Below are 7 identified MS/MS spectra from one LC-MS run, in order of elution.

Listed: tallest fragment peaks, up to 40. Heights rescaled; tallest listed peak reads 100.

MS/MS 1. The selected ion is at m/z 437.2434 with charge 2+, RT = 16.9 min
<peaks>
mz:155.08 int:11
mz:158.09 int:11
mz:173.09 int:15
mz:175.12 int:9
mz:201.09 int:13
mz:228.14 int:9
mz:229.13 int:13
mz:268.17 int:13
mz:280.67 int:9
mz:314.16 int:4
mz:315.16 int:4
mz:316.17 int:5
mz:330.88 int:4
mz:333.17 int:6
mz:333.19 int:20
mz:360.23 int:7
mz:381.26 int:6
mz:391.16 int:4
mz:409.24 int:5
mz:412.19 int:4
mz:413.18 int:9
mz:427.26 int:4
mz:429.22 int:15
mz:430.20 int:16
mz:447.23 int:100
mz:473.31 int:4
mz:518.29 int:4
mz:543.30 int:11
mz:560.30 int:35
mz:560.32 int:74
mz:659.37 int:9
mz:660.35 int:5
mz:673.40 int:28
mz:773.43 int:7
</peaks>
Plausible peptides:
1) EAIINSAR	very strong, 99%
Backbone bonds with an ion: 5 of 7
Labelled peaks: 173.09 a2; 175.12 y1; 201.09 b2; 228.14 int IN; 333.19 y3; 427.26 b4; 429.22 y4-18; 430.20 y4-17; 447.23 y4; 543.30 y5-17; 560.32 y5; 673.40 y6

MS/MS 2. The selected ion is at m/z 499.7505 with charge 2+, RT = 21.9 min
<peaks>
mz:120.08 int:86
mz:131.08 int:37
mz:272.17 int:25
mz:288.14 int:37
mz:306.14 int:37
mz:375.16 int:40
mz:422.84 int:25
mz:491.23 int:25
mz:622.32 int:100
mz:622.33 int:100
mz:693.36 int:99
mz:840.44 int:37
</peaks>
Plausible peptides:
1) ASFAPYNTK	strong, 90%
Backbone bonds with an ion: 2 of 8
Labelled peaks: 120.08 imm F; 288.14 b3-18; 306.14 b3; 491.23 prec-17(2+); 622.32 y5; 693.36 y6

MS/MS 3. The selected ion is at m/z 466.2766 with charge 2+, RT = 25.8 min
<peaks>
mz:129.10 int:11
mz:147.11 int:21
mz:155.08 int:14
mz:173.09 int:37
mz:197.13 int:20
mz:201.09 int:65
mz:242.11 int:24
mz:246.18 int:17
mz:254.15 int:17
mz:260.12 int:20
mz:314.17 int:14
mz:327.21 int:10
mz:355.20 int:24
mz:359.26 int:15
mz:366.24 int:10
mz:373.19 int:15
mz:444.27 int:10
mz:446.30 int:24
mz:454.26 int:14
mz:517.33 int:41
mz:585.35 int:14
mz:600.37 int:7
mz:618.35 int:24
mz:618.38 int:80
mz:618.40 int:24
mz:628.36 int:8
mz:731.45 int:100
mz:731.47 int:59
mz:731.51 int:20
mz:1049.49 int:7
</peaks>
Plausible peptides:
1) AEITASLVK	very strong, 99%
Backbone bonds with an ion: 7 of 8
Labelled peaks: 129.10 y1-18; 147.11 y1; 173.09 a2; 201.09 b2; 246.18 y2; 314.17 b3; 359.26 y3; 366.24 y7(2+); 446.30 y4; 517.33 y5; 600.37 y6-18; 618.38 y6; 731.47 y7

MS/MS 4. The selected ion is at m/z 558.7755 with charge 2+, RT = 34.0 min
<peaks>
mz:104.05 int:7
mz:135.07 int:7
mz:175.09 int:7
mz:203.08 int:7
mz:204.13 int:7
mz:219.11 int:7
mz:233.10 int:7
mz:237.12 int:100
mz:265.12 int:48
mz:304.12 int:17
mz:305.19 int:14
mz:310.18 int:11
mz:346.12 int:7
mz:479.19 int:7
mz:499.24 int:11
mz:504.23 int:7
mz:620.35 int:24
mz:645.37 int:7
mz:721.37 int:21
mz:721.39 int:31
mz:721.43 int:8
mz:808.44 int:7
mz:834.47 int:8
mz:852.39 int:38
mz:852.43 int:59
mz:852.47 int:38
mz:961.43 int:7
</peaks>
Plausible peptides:
1) TYMTMALTGK	strong, 90%
Backbone bonds with an ion: 4 of 9
Labelled peaks: 104.05 imm M; 204.13 y2; 237.12 a2; 265.12 b2; 479.19 b4-18; 499.24 y9-18(2+); 620.35 y6; 721.39 y7; 852.43 y8

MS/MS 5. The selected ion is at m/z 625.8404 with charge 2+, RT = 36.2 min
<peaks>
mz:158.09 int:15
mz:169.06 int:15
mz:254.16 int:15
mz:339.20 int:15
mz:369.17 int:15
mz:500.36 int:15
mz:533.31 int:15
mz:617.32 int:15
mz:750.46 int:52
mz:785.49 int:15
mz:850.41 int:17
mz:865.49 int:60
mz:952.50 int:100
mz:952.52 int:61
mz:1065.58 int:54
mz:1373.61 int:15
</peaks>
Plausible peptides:
1) ANISDSYVLLR	very strong, 99%
Backbone bonds with an ion: 6 of 10
Labelled peaks: 158.09 a2; 169.06 b2-17; 369.17 b4-17; 500.36 y4; 533.31 y9(2+); 617.32 prec-17(2+); 750.46 y6; 850.41 b8; 865.49 y7; 952.50 y8

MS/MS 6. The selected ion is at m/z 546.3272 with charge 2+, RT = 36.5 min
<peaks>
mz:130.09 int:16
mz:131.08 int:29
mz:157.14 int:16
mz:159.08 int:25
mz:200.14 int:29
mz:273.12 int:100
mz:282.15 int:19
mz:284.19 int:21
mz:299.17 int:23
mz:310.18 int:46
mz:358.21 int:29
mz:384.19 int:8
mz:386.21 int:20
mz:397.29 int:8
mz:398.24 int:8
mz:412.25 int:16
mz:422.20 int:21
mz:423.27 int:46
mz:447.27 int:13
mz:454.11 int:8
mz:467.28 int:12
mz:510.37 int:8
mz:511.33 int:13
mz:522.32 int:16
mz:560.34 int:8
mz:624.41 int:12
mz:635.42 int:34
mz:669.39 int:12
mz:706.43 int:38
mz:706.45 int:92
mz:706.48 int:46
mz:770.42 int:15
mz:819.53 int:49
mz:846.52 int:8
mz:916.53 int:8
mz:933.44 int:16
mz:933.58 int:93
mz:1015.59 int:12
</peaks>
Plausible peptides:
1) SANIALVLYK	very strong, 99%
Backbone bonds with an ion: 6 of 9
Labelled peaks: 130.09 y1-17; 131.08 a2; 159.08 b2; 273.12 b3; 310.18 y2; 358.21 a4; 386.21 b4; 423.27 y3; 467.28 y8(2+); 635.42 y5; 669.39 b7; 706.45 y6; 819.53 y7; 933.58 y8

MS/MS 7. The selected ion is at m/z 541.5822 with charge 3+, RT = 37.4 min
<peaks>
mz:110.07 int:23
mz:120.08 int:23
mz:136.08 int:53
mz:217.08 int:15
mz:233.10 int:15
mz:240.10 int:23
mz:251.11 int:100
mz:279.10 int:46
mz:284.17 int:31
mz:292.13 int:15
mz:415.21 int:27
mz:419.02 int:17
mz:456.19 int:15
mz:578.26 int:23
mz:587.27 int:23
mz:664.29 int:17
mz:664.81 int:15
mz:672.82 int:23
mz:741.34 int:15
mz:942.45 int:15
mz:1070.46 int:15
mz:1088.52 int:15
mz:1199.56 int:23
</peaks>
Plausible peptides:
1) DYQQFSLYYMHK	strong, 90%
Backbone bonds with an ion: 5 of 11
Labelled peaks: 110.07 imm H; 120.08 imm F; 136.08 imm Y; 251.11 a2; 279.10 b2; 284.17 y2; 415.21 y3; 672.82 y10(2+); 741.34 y5; 1088.52 y8; 1199.56 y9-17

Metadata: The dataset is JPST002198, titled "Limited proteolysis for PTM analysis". A mycobacterial DNA-binding protein with a long lysine-rich intrinsically disordered region was analysed for post-translational modifications by limited trypsin proteolysis. The native mycobacterial protein was compared with a recombinant version expressed in E. coli, which lacked the lysine methylation. Digestion of the proteins employed trypsin. Instrument used: TripleTOF 5600.